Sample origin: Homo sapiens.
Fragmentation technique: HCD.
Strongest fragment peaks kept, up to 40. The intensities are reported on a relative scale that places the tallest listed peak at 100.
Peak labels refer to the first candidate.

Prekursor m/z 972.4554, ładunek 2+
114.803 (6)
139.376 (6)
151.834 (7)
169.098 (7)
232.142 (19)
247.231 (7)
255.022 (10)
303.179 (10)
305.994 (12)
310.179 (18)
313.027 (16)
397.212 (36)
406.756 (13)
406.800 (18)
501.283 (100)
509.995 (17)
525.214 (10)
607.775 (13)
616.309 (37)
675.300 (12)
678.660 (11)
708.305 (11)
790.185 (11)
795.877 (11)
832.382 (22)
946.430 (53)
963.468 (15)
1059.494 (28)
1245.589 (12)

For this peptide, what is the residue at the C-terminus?
It is arginine (R).

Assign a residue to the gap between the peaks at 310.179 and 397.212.
The separation is 87.033, consistent with serine (S) at residue mass 87.032.

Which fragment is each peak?
232.142 → y2+ +GR
303.179 → y3+ +A
501.283 → y5+ +PT
616.309 → y6+ +D
832.382 → y8+ +TD
946.430 → y9+ +N
1245.589 → y12+ +GEL
310.179 → b3+ +(-17.03)-QVV
397.212 → b4+ +S

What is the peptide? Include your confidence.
{"(-17.03)-QVVSSTNGELNTDDPTAGR": "99%"}